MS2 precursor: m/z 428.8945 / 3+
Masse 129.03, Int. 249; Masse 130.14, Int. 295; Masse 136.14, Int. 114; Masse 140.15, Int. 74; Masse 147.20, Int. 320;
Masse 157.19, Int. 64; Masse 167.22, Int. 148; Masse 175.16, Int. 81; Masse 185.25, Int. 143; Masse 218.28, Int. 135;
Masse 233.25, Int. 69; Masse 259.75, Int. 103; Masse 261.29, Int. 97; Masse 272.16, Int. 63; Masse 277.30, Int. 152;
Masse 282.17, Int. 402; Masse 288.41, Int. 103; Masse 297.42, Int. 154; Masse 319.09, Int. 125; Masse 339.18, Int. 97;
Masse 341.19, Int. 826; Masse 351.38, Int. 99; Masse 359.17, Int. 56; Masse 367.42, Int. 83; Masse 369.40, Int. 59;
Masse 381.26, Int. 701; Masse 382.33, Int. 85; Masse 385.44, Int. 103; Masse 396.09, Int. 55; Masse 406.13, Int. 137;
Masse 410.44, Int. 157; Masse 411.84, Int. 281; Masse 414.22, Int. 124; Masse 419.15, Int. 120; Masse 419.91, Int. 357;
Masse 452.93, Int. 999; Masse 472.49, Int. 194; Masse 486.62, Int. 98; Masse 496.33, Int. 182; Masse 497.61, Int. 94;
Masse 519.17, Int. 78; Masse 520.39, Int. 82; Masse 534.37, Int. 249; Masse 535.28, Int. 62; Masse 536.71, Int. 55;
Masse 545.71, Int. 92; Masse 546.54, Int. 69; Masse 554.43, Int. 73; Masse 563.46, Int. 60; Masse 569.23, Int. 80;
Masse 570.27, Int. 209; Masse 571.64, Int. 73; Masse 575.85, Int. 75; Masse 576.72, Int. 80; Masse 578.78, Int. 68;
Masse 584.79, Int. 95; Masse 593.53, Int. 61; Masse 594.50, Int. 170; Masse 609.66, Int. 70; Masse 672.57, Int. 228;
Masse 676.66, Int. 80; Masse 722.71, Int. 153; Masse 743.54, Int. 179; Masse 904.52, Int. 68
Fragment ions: 147.20: y1 +K | 218.28: y2 +A | 381.26: y3 +Y | 496.33: y4 +D | 419.15: y7^2+ +DLI | 351.38: b2 +(cam)-HR | 563.46: b4 +PD | 282.17: b4^2+ | 904.52: b7 +LID | 452.93: b7^2+ | 534.37: b8^2+ +Y | 130.14: y1-17 | 410.44: y7-18^2+ | 167.22: a1 or b2-18^2+ | 136.14: imm Y | 382.33: y3 iso1
Best hit: (cam)-HRPDLIDYAK - 0.50 / H(cam)RPDLIDYAK - 0.20
The peaks do not settle the modification site.
Observed mass: 1283.662 Da

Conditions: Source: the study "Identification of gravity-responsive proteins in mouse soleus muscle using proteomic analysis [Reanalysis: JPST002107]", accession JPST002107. Sampled organism(s): Mus musculus. Protease used: trypsin. Instrument = LTQ Orbitrap Elite; fragmentation = CID. Fragments were measured at unit resolution, so match them within 0.5 m/z.